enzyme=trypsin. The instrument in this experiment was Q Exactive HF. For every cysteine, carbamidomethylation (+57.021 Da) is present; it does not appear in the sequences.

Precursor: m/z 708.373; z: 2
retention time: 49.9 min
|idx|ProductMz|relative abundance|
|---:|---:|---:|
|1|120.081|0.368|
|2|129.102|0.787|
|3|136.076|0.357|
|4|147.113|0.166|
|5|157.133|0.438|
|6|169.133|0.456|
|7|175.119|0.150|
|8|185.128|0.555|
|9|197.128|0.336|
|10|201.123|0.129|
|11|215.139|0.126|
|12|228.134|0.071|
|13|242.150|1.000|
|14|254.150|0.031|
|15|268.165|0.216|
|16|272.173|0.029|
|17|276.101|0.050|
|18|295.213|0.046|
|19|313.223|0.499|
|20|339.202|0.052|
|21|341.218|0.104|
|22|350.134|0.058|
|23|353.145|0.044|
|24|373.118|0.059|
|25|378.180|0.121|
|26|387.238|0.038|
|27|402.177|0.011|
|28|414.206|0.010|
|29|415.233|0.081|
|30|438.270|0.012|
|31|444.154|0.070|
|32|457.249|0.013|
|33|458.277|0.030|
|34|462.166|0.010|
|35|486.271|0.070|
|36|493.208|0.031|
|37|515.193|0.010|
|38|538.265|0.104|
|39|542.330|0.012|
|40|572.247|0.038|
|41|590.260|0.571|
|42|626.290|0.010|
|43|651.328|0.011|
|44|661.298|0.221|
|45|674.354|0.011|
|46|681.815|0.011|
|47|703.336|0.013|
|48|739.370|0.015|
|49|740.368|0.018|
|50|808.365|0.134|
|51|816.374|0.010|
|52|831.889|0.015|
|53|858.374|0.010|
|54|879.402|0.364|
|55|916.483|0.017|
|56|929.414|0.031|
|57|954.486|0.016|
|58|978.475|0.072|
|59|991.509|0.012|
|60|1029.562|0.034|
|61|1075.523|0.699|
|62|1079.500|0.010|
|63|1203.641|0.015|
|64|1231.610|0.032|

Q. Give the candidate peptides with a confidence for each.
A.
1. ALGVPVAFAPDCAK (confidence 99%)

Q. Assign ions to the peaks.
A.
147.113	y1
378.180	y3
493.208	y4
590.260	y5
661.298	y6
808.365	y7
879.402	y8
978.475	y9
1075.523	y10
538.265	y10^2
1231.610	y12
185.128	b2
242.150	b3
341.218	b4
438.270	b5
129.102	y1-H2O
201.123	y2-NH3
572.247	y5-H2O
157.133	a2
313.223	a4
169.133	internal VP-CO
197.128	internal VP
254.150	internal GVP
268.165	internal PVA
373.118	internal PDC
415.233	internal PVAF
444.154	internal APDC
486.271	internal PVAFA
120.081	Imm-F